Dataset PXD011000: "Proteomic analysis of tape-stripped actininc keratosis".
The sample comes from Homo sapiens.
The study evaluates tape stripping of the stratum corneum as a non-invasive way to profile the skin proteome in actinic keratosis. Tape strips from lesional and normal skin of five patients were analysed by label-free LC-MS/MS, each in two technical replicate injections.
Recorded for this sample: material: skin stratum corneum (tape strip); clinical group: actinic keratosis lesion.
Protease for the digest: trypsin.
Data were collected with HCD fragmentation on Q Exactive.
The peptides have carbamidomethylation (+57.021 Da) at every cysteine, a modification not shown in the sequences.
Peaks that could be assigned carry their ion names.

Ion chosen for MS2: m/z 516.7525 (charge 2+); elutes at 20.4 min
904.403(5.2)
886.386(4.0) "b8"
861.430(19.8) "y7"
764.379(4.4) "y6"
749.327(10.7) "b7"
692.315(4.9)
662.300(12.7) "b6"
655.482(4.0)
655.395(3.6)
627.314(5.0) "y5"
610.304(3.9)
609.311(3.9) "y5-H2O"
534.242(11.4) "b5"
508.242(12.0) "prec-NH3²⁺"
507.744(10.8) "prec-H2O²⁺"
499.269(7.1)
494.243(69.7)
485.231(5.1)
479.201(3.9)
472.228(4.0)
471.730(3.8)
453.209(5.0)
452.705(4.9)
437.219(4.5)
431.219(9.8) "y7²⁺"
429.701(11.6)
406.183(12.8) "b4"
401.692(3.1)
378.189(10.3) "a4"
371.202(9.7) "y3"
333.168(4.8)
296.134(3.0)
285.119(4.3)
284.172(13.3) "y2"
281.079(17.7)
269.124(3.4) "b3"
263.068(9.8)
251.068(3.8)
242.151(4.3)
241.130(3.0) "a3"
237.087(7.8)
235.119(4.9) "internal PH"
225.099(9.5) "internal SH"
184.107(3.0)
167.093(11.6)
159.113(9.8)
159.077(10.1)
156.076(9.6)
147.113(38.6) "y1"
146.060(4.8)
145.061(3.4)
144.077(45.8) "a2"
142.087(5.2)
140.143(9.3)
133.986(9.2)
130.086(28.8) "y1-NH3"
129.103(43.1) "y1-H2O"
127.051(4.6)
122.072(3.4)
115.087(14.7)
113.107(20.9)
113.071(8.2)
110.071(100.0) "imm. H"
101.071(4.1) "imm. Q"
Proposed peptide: [Carbamyl]-AGPHQQSHK (prob. 85%)
Monoisotopic mass: 1031.4897 Da | Intensity explained: 57% | Bond coverage: 7 of 8 | Protein's organism: Homo sapiens | Observed mass: 1031.490 Da